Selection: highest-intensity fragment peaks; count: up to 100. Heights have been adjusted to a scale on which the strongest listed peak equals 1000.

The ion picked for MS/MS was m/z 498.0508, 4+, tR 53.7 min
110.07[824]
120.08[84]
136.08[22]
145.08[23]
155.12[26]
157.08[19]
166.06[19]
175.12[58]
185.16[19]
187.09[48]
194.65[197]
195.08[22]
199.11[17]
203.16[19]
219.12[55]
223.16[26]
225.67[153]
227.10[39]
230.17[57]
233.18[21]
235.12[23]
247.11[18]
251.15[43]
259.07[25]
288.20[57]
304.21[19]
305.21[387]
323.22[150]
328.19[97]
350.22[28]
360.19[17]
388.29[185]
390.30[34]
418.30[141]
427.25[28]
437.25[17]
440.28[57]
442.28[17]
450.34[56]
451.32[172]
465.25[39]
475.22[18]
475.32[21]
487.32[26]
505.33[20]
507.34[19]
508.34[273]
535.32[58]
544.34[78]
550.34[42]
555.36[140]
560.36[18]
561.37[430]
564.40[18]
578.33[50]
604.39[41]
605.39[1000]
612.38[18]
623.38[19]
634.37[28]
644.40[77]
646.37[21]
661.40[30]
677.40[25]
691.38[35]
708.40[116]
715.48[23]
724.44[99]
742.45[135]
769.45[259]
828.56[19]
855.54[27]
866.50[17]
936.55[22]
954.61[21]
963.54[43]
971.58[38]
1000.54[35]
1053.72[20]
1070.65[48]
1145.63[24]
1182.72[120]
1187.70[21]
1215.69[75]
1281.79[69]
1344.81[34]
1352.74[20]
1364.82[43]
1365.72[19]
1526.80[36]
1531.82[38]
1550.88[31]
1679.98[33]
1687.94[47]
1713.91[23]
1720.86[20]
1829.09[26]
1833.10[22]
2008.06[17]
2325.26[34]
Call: K(tmtpro)QM(ox)VIDVLHPGK(tmtpro)
Confidence: 80%
Other possibilities: (tmtpro)-KQM(ox)VIDVLHPGK(tmtpro) (15%)
These differ only in where the modification sits.
Fragment ions for the leading candidate: [(605.39, "y3"), (110.07, "Imm-H"), (561.37, "b2"), (305.21, "tag ion"), (508.34, "y2"), (451.32, "y1"), (742.45, "y4"), (1182.72, "y8"), (708.40, "b3"), (724.44, "y4-H2O"), (328.19, "int. VID"), (544.34, "b2-NH3"), (644.40, "b3-CH4SO"), (1281.79, "y9"), (535.32, "y7++"), (219.12, "int. M(ox)V-CO"), (1070.65, "b7-CH4SO"), (1364.82, "y10-CH4SO"), (251.15, "int. LH"), (465.25, "int. DVLH"), (971.58, "b6-CH4SO"), (691.38, "b3-NH3"), (427.25, "int. VIDV"), (350.22, "int. VLH"), (855.54, "y5"), (223.16, "int. LH-CO"), (235.12, "int. HP"), (954.61, "y6"), (475.22, "int. M(ox)VID"), (247.11, "int. M(ox)V"), (360.19, "int. M(ox)VI")]

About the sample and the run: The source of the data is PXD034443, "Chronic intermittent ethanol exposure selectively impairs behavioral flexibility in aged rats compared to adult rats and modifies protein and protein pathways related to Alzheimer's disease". The sample analysed here came from Rattus norvegicus. Conditions of this sample: material: hippocampus; time: young adult (8 weeks old at start); tmt mix: ethanol gavage and water gavage rats; fraction: 7. The digest was prepared with trypsin. Instrument of acquisition: Q Exactive HF.